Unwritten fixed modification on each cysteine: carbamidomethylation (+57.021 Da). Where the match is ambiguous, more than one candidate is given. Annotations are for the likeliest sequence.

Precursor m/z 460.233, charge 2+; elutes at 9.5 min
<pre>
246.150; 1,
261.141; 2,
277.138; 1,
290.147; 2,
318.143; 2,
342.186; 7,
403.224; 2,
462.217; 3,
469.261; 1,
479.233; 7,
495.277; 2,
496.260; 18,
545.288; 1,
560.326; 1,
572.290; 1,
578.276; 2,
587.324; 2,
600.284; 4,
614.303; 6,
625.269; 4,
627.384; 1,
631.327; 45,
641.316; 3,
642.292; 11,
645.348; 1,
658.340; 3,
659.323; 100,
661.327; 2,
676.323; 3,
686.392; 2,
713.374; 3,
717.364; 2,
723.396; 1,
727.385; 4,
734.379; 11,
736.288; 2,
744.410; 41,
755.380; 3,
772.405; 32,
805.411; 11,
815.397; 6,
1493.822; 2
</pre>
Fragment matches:
261.141 y2
578.276 y5
734.379 y6
805.411 y7
342.186 b3
496.260 b5
659.323 b6
772.405 b7
479.233 b5-NH3
641.316 b6-H2O
642.292 b6-NH3
755.380 b7-NH3
631.327 a6
744.410 a7
318.143 int(PGY)
Best match: NARPGYLE - high
Chemical formula: C40H62N12O13 | Calculated mass: 918.4559 Da | Matched intensity: 82% | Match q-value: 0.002 | Specificity: one end was not made by the enzyme

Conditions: The peptides come from proteins digested with trypsin. The mass spectrometer was timsTOF Pro.